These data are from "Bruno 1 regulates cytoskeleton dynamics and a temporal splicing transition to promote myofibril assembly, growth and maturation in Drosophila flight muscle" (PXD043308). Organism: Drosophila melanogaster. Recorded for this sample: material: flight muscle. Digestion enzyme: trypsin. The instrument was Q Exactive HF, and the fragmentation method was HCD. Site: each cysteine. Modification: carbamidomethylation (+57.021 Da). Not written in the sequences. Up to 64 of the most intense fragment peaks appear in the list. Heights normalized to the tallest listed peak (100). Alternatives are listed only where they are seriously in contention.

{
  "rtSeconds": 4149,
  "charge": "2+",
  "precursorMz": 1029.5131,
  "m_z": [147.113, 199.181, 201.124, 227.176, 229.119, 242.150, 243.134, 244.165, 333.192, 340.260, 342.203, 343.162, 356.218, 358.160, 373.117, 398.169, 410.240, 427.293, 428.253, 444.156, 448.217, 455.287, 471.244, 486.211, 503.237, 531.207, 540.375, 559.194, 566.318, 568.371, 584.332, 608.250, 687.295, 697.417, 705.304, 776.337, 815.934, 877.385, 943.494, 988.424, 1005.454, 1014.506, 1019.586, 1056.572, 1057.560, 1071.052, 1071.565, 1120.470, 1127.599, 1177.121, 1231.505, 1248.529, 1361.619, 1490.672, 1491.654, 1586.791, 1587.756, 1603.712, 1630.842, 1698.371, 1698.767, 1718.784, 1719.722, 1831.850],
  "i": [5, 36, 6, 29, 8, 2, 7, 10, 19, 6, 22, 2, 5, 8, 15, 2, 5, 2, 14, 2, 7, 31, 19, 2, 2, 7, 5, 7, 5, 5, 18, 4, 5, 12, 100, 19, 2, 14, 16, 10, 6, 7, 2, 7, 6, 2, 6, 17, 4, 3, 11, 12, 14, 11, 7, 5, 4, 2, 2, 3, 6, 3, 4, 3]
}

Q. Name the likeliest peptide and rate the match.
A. LILDIELQDQTAPCDWK
Certainty: 99%

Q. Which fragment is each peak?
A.
mz,ion
147.11,y_1
199.18,a_2
201.12,int LD-CO
227.18,b_2
229.12,int LD
242.15,int LQ
243.13,int IE
333.19,y_2
340.26,b_3
342.20,int ILD
356.22,int IEL
358.16,int DIE
373.12,int PCD
427.29,a_4
444.16,int APCD
448.22,y_3
455.29,b_4
471.24,int LDIE
540.38,a_5
559.19,int PCDW
568.37,b_5
608.25,y_4
687.30,y_5-H2O
697.42,b_6
705.30,y_5
776.34,y_6
877.39,y_7
988.42,y_8-NH3
1005.45,y_8
1120.47,y_9
1231.51,y_10-NH3
1248.53,y_10
1361.62,y_11
1490.67,y_12
1718.78,y_14
1831.85,y_15

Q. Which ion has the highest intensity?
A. m/z 705.304 is due to y_5, that is, the last 5 residues (PCDWK), charge 1+.

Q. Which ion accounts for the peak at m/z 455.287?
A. The peak at m/z 455.287 belongs to b_4, i.e. the first 4 residues (LILD), charge 1+.